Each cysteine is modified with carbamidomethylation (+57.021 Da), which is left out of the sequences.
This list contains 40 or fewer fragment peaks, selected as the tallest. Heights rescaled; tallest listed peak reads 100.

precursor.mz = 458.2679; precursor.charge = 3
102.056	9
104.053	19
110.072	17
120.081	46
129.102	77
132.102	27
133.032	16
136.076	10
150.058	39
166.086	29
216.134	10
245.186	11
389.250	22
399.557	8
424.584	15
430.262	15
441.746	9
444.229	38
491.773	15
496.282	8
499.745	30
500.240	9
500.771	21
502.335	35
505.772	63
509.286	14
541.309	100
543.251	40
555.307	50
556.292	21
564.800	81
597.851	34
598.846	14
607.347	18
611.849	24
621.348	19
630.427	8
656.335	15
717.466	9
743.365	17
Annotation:
- y3 +IRT, 389.250
- y4 +I, 502.335
- y5 +K, 630.427
- y6 +S, 717.466
- b5, 543.251
- b6 +L, 656.335
- b7 +S, 743.365
- y1-H2O, 102.056
- y10-NH3++, 607.347
First choice: AAREDLSKIIRT
Confidence: strong, 90%
Mods: none
Molecular formula: C58H105N19O19
Monoisotopic mass: 1371.7834 Da
Precursor mass error: -1.1 ppm
Intensity explained: 16%
Species: Homo sapiens
Measured neutral mass: 1371.782 Da
Order taken from the database: A1-D5, I10-T12

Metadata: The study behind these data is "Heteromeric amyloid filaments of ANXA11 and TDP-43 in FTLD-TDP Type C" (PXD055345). Organism: Homo sapiens. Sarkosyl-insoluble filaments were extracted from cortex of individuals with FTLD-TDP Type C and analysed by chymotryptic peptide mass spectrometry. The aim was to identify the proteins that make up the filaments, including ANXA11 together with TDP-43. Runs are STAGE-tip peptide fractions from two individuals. The sample: material: prefrontal cortex, sarkosyl-insoluble filament extract; clinical group: FTLD-TDP type C; extract: sarkosyl-insoluble, chymotrypsin digest; fraction: 4. The proteins were cleaved with chymotrypsin. Data were collected with HCD fragmentation on Q Exactive Plus.